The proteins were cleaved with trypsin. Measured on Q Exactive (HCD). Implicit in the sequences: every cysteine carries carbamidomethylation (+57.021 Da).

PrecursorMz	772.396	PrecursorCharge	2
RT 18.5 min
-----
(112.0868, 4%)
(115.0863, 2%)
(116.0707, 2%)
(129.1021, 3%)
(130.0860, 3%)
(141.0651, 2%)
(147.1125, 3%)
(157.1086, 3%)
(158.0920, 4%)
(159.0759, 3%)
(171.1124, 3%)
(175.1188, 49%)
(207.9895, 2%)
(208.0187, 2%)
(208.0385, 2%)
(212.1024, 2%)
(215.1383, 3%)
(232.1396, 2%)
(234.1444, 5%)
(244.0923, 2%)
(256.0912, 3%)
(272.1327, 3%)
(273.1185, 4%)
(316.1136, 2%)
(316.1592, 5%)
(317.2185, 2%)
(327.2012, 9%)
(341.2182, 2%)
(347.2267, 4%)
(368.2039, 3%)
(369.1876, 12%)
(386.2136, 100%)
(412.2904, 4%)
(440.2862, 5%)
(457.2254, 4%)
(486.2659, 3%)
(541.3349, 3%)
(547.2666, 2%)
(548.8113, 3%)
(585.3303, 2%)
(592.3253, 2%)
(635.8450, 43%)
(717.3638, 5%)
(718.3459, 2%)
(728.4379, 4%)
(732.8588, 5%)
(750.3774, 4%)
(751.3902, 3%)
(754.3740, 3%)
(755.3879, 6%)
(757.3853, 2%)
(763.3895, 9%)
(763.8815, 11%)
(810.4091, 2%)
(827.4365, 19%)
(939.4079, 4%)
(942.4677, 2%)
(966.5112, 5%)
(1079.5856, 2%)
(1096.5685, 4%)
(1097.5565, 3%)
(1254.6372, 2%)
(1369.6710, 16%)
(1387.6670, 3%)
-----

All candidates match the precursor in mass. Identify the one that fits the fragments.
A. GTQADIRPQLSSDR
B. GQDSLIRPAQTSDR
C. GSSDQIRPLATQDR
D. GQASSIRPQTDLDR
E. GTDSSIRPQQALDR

Answer: E
Ion matches (b and y): 4 for A, 3 for B, 3 for C, 3 for D and 10 for E.

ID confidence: 0.99
Peak assignments:
112.0868	imm(R-NH3)
141.0651	b2-H2O
157.1086	y1-H2O
158.0920	y1-NH3
159.0759	b2
175.1188	y1
256.0912	b3-H2O
272.1327	y2-H2O
273.1185	y2-NH3
548.8113	y9++
592.3253	y10++
635.8450	y11++
717.3638	b7
763.3895	p-H2O++
763.8815	p-NH3++
810.4091	y7-NH3
827.4365	y7
942.4677	b9
966.5112	y8-NH3
1079.5856	y9-NH3
1254.6372	b12
1369.6710	b13